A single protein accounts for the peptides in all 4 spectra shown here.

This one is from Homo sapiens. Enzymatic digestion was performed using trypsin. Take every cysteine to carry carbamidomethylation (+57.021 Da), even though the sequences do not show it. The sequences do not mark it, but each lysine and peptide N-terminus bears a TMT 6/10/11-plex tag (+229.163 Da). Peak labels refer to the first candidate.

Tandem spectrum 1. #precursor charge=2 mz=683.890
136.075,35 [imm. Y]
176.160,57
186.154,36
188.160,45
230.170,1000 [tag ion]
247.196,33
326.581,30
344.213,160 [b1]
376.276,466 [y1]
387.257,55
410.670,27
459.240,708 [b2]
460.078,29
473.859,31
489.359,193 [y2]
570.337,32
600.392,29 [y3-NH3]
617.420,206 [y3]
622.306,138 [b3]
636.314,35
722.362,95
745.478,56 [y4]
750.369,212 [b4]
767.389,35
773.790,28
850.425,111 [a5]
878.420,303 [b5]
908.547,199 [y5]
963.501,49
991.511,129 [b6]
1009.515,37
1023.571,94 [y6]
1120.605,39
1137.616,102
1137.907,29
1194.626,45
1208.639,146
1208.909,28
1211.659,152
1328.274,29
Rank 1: NDYQQLK
Conf.: 0.99

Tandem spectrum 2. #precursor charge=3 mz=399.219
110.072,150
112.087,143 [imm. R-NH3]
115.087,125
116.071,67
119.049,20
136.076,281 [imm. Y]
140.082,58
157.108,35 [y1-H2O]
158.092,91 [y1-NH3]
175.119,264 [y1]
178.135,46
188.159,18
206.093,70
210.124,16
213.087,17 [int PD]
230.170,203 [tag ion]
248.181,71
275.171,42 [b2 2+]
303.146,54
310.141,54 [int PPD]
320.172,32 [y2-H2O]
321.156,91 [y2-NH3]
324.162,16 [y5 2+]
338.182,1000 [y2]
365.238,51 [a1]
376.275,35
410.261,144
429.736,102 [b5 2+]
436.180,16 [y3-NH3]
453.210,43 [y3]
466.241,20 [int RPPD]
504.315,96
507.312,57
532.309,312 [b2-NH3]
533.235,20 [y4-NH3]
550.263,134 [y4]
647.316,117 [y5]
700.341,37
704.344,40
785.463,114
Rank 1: YRPPDYR
Conf.: 0.99

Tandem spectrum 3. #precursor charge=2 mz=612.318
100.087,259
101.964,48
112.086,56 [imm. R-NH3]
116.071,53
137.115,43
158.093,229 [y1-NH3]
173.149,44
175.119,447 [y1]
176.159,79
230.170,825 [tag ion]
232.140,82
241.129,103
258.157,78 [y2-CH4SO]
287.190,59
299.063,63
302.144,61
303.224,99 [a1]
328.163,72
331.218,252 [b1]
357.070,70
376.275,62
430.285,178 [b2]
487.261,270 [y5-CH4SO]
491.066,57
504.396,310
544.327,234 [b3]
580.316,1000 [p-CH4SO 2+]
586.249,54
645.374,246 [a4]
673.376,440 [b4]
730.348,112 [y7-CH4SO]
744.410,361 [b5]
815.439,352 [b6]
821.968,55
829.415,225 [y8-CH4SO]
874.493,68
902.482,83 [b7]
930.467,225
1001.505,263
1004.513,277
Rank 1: TVNEAASM[+15.9949]R
Conf.: 0.99

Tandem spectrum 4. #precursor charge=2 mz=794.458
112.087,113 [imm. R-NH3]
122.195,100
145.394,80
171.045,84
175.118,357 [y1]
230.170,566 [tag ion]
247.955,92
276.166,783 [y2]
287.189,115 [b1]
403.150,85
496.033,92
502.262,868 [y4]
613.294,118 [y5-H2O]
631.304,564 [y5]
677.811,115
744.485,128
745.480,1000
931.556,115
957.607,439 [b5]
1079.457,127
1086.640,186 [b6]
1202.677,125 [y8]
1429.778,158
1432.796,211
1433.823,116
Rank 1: GVVKDEPETR
Conf.: 0.99

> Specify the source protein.
Insulin-like growth factor 1 receptor (IGF1R, P08069).

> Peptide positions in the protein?
NDYQQLK (41-47), YRPPDYR (512-518), GVVKDEPETR (1020-1029), TVNEAASMR (1034-1042).

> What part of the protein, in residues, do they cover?
In residues: 33 of 1367, or 2%.